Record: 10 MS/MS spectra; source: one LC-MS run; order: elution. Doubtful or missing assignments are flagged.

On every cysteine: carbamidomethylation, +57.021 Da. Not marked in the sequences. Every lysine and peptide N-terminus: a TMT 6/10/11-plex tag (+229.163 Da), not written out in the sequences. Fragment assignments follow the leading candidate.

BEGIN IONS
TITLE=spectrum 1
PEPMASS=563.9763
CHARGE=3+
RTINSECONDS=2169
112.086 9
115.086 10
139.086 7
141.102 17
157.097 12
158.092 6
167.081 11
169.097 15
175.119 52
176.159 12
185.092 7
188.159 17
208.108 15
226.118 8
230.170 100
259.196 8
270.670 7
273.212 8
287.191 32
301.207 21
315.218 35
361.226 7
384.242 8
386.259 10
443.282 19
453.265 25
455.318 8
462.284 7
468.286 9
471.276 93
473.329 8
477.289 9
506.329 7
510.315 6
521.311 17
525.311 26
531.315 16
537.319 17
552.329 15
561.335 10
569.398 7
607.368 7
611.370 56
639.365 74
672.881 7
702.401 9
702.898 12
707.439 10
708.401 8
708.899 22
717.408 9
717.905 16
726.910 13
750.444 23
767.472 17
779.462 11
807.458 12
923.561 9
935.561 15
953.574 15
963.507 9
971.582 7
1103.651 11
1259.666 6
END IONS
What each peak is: 175.12 (y1), 315.22 (y3++), 287.19 (b1), 384.24 (b2), 471.28 (b3), 639.37 (b5), 807.46 (b7), 158.09 (y1-NH3), 953.57 (y7-H3PO4), 477.29 (y7-H3PO4++), 561.34 (y9-H3PO4++), 453.27 (b3-H2O), 963.51 (b9-H3PO4), 259.20 (a1), 443.28 (a3), 611.37 (a5), 779.46 (a7), 531.32 (precursor-H3PO4+++), 112.09 (imm R-NH3), 230.17 (cleaved tag)
Best hit: GPSPAPASS(ph)PKR
Estimated probability: 85%
Could also be: GPSPAPAS(ph)SPKR [15%]
Positional isomers that this scan does not fully resolve.
PTMs: phosphorylation on S9 | Backbone bonds with an ion: 7 of 11 | From protein: Splicing factor, arginine/serine-rich 19 (SCAF1, Q9H7N4) | Protein positions: 717-728

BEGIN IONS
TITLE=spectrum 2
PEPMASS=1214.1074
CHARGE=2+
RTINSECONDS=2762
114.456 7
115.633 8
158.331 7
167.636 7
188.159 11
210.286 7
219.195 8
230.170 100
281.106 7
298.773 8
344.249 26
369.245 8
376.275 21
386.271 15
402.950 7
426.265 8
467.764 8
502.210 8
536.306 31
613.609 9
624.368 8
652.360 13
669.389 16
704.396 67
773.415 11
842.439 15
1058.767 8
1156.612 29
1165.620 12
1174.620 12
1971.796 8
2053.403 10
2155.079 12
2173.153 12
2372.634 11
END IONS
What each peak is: 376.28 (y1), 536.31 (y2), 704.40 (y4), 386.27 (b1), 669.39 (b4), 773.42 (y5-H3PO4), 426.27 (b2-NH3), 652.36 (b4-NH3), 230.17 (cleaved tag)
Best hit: RGPEVTSQGVQTSS(ph)PACK
Estimated probability: 80%

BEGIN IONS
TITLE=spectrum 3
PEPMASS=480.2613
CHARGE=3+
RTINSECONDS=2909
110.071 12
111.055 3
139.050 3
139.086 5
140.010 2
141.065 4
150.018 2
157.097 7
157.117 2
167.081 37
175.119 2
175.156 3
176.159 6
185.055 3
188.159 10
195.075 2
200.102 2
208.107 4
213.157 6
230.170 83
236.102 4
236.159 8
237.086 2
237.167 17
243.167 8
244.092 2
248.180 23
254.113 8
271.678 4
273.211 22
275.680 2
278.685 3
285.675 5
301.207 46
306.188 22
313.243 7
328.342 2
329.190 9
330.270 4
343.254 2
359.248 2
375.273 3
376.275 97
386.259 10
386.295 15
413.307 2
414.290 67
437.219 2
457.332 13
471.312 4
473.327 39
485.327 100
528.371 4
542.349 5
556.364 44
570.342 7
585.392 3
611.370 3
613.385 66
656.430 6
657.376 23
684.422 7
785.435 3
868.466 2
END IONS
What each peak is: 376.28 (y1), 473.33 (y2), 237.17 (y2++), 301.21 (b1), 414.29 (b2), 485.33 (b3), 556.36 (b4), 613.39 (b5), 684.42 (b6), 359.25 (y1-NH3), 542.35 (y3-H3PO4), 271.68 (y3-H3PO4++), 657.38 (y4-H3PO4), 329.19 (y4-H3PO4++), 785.44 (y6-H3PO4), 868.47 (b8-H3PO4), 273.21 (a1), 386.30 (a2), 457.33 (a3), 528.37 (a4), 585.39 (a5), 656.43 (a6), 200.10 (int AAG), 244.09 (int GAD), 230.17 (cleaved tag)
Best hit: ALAAGADS(ph)PK
Estimated probability: 99%
PTMs: phosphorylation on S8 | Backbone bonds with an ion: 8 of 9 | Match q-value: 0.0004 | From protein: TBC1 domain family member 10B (TBC1D10B, Q4KMP7) | Protein positions: 125-134

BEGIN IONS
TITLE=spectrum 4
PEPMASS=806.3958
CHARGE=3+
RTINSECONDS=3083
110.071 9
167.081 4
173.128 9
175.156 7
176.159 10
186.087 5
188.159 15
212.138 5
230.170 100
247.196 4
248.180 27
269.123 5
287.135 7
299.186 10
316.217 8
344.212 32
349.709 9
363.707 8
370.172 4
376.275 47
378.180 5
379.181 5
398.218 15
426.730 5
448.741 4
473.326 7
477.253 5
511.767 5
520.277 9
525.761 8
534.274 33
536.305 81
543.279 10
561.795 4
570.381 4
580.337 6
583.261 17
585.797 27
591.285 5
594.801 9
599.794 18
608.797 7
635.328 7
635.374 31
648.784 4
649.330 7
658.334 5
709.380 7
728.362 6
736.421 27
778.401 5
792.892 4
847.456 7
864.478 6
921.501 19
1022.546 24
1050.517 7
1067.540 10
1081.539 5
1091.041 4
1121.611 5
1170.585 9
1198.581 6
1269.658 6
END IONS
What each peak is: 376.28 (y1), 536.31 (y2), 635.37 (y3), 736.42 (y4), 864.48 (y5), 921.50 (y6), 1022.55 (y7), 1121.61 (y8), 344.21 (b1), 299.19 (b3++), 363.71 (b4++), 583.26 (b8++), 648.78 (b9++), 847.46 (y5-NH3), 580.34 (b3-NH3), 709.38 (b4-NH3), 398.22 (b5-H3PO4++), 448.74 (b6-H3PO4++), 477.25 (b7-H3PO4++), 1067.54 (b8-H3PO4), 534.27 (b8-H3PO4++), 1198.58 (b9-H3PO4), 599.79 (b9-H3PO4++), 649.33 (b10-H3PO4++), 728.36 (b12-H3PO4++), 316.22 (a1), 186.09 (int GQ), 269.12 (int TGQ-H2O), 287.14 (int TGQ), 230.17 (cleaved tag)
Best hit: NPRES(ph)TGNMVTGQTVCK
Estimated probability: 95%
PTMs: phosphorylation on S5 | Backbone bonds with an ion: 12 of 16 | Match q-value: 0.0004 | From protein: Condensin complex subunit 1 (NCAPD2, Q15021) | Protein positions: 581-597

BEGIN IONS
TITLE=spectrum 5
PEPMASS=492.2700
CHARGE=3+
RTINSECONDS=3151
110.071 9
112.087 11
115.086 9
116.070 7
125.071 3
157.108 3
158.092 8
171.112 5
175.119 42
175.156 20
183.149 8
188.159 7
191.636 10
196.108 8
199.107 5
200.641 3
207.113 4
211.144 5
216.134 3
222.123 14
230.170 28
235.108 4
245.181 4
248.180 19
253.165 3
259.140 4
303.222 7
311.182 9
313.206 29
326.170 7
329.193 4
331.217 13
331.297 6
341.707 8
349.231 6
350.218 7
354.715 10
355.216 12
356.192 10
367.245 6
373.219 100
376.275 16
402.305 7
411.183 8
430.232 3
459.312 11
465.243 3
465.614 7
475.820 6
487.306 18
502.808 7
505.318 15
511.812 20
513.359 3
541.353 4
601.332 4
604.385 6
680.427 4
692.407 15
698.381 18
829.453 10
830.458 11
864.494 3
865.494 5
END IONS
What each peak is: 175.12 (y1), 373.22 (y3), 601.33 (y5), 698.38 (y6), 411.18 (b1), 157.11 (y1-H2O), 158.09 (y1-NH3), 259.14 (y2-NH3), 356.19 (y3-NH3), 502.81 (b7-H3PO4++), 326.17 (int PLD), 367.25 (int PLR), 692.41 (int PLRPLD), 112.09 (imm R-NH3), 230.17 (cleaved tag)
Best hit: T(ph)PLRPLDPTR
Estimated probability: 99%
PTMs: phosphorylation on T1 | Backbone bonds with an ion: 5 of 9 | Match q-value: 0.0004 | From protein: Eukaryotic translation initiation factor 4 gamma 1 (EIF4G1, Q04637) | Protein positions: 647-656

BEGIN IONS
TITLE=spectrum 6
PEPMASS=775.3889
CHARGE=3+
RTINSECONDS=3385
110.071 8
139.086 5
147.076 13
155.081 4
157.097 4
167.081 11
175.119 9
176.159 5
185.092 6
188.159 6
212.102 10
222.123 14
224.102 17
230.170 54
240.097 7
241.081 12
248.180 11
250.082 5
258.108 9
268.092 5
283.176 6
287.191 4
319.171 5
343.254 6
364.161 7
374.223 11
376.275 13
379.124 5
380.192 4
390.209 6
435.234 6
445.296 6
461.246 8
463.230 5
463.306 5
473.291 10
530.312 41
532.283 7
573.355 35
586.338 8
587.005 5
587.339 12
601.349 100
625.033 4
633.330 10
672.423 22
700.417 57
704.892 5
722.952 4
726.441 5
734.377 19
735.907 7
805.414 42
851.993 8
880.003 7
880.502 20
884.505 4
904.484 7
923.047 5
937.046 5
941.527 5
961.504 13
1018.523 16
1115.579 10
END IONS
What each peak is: 175.12 (y1), 319.17 (y3), 390.21 (y4), 461.25 (y5), 532.28 (y6), 633.33 (y7), 734.38 (y8), 805.41 (y9), 904.48 (y10), 961.50 (y11), 1018.52 (y12), 1115.58 (y13), 287.19 (b1), 374.22 (b2), 473.29 (b3), 530.31 (b4), 601.35 (b5), 700.42 (b6), 884.51 (b8), 941.53 (b9), 222.12 (y5-H2O++), 445.30 (a3), 573.36 (a5), 672.42 (a6), 155.08 (int PG), 157.10 (int VG), 167.08 (int PS-H2O), 185.09 (int PS), 212.10 (int PGG), 230.17 (cleaved tag)
Best hit: GSVGAVPSGTS(ph)PGGVATTAAAGSR
Estimated probability: 80%
Could also be: GSVGAVPSGT(ph)SPGGVATTAAAGSR [20%]
Positional isomers that this scan does not fully resolve.
From protein: NF-X1-type zinc finger protein NFXL1 (NFXL1, Q6ZNB6) | Protein positions: 40-63

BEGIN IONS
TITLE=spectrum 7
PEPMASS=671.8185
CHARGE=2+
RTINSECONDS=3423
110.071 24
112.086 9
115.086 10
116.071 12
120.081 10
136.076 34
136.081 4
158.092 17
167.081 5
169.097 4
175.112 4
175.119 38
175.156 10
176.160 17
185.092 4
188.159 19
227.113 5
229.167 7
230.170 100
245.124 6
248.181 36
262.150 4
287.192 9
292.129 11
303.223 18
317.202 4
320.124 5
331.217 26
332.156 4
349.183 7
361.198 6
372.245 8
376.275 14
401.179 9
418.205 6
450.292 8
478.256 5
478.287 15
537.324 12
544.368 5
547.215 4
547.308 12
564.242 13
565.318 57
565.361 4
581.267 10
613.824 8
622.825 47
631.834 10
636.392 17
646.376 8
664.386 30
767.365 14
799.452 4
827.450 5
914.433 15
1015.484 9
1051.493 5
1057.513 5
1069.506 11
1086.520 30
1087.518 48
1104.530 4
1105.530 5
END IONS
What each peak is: 175.12 (y1), 262.15 (y2), 349.18 (y3), 331.22 (b1), 478.29 (b2), 565.32 (b3), 664.39 (b4), 827.45 (b5), 158.09 (y1-NH3), 245.12 (y2-NH3), 332.16 (y3-NH3), 418.21 (y4-H3PO4), 581.27 (y5-H3PO4), 767.37 (y7-H3PO4), 914.43 (y8-H3PO4), 547.31 (b3-H2O), 646.38 (b4-H2O), 303.22 (a1), 450.29 (a2), 537.32 (a3), 636.39 (a4), 799.45 (a5), 622.83 (precursor-H3PO4++), 112.09 (imm R-NH3), 120.08 (imm F), 136.08 (imm Y), 230.17 (cleaved tag)
Best hit: TFSVYS(ph)SSR
Estimated probability: 90%
Could also be: TFSVYSS(ph)SR [5%]
Positional isomers that this scan does not fully resolve.
PTMs: phosphorylation on S6 | Backbone bonds with an ion: 8 of 8 | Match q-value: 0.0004 | From protein: Vacuolar protein sorting-associated protein 51 homolog (VPS51, Q9UID3) | Protein positions: 647-655

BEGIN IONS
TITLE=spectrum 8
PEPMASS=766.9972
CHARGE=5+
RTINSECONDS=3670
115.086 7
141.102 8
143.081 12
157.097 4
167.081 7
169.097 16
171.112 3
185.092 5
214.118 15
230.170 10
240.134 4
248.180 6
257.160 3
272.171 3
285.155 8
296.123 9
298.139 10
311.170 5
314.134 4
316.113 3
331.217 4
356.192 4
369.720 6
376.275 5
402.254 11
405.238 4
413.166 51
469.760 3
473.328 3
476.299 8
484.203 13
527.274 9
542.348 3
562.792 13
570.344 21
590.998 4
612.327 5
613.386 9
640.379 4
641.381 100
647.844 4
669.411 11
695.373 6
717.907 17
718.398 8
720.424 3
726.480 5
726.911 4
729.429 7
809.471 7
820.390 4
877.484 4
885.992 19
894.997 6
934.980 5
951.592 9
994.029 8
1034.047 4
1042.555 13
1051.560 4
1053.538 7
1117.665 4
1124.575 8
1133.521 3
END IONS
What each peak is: 272.17 (y2), 726.48 (y4), 951.59 (y6), 476.30 (y6++), 934.98 (y14++), 331.22 (b1), 402.25 (b2), 570.34 (b4), 641.38 (b5), 809.47 (b7), 1053.54 (b9), 1124.58 (b10), 1117.67 (y8-H3PO4), 729.43 (y11-H3PO4++), 885.99 (y14-H3PO4++), 994.03 (y16-H3PO4++), 1042.56 (y17-H3PO4++), 720.42 (b6-H2O), 542.35 (a4), 613.39 (a5), 115.09 (int AA-CO), 141.10 (int AP-CO), 143.08 (int AA), 157.10 (int PS-CO), 167.08 (int PS-H2O), 169.10 (int AP), 171.11 (int AV), 185.09 (int PS), 214.12 (int AAA), 240.13 (int APA), 285.16 (int AAAA), 296.12 (int PSE-H2O), 298.14 (int PAE), 311.17 (int APAA), 314.13 (int PSE), 316.11 (int AED), 413.17 (int PAED), 484.20 (int PAEDA), 230.17 (cleaved tag)
Best hit: TAPAAPAEDAVAAAAAAPSEPSEPSRPS(ph)PQPKPR
Estimated probability: 80%
Could also be: TAPAAPAEDAVAAAAAAPSEPSEPS(ph)RPSPQPKPR [5%]
Positional isomers that this scan does not fully resolve.
From protein: Pleckstrin homology-like domain family A member 2 (PHLDA2, Q53GA4) | Protein positions: 117-150

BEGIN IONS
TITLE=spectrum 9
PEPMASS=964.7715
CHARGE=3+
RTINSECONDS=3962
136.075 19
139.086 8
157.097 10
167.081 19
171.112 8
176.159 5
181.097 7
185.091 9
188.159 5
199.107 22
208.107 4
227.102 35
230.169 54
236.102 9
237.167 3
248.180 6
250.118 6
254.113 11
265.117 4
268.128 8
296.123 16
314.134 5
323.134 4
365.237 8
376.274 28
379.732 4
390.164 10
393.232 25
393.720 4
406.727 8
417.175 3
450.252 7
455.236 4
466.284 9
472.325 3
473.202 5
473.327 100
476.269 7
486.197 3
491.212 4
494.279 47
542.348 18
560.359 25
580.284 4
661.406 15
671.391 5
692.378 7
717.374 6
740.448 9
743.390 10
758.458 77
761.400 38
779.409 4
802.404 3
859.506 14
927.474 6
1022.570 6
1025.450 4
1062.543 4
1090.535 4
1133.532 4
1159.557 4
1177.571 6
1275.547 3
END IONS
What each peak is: 376.27 (y1), 473.33 (y2), 237.17 (y2++), 560.36 (y3), 661.41 (y4), 758.46 (y5), 379.73 (y5++), 859.51 (y6), 1022.57 (y7), 393.23 (b1), 494.28 (b2), 692.38 (b4), 542.35 (y3-H2O), 740.45 (y5-H2O), 476.27 (b2-H2O), 761.40 (b5-H3PO4), 1025.45 (b7-H2O), 1275.55 (b9-H3PO4), 365.24 (a1), 466.28 (a2), 157.10 (int PS-CO), 167.08 (int PS-H2O), 171.11 (int TP-CO), 181.10 (int TP-H2O), 185.09 (int PS), 199.11 (int TP), 227.10 (int PE), 265.12 (int YT), 296.12 (int SPE-H2O), 314.13 (int SPE), 390.16 (int PEY), 491.21 (int PEYT), 136.08 (imm Y), 230.17 (cleaved tag)
Best hit: YTPTS(ph)PSYS(ph)PSSPEYTPTSPK
Estimated probability: 35%
Could also be: YTPTS(ph)PSYSPSS(ph)PEYTPTSPK [20%]; YTPTS(ph)PS(ph)YSPSSPEYTPTSPK [10%]; YTPTSPS(ph)YS(ph)PSSPEYTPTSPK [10%]
Positional isomers that this scan does not fully resolve.

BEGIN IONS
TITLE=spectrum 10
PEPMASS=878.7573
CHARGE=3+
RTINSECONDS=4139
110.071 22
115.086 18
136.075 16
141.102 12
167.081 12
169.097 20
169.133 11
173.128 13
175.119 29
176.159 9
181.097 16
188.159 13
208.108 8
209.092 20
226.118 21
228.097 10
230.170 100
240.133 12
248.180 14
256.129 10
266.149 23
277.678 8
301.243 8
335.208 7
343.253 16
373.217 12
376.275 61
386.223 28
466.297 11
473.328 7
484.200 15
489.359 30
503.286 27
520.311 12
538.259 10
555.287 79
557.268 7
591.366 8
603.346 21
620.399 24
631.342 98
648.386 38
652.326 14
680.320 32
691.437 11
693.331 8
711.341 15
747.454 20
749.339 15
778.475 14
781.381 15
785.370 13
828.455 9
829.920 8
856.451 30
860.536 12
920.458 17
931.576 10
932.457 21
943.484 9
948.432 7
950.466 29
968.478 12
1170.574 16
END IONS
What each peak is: 175.12 (y1), 181.10 (y3++), 555.29 (y5), 343.25 (b1), 503.29 (b2), 631.34 (b3), 856.45 (b5), 943.48 (b6), 538.26 (y5-NH3), 711.34 (y7-H3PO4), 950.47 (y10-H3PO4), 1170.57 (b9-H2O), 603.35 (a3), 828.46 (a5), 240.13 (int PAA), 230.17 (cleaved tag)
Best hit: LCQPQSTGSLLGDPAASS(ph)PPGER
Estimated probability: 60%
Could also be: LCQPQSTGSLLGDPAAS(ph)SPPGER [20%]
Positional isomers that this scan does not fully resolve.

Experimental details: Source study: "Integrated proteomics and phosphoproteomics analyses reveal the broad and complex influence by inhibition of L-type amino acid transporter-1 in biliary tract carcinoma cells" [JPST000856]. The sample under study is from Homo sapiens. Sample conditions: strain: KKU-213; material: biliary tract cancer cells; extract: IMAC phosphopeptide enrichment. Enzyme: trypsin. Analysis was carried out on Q Exactive.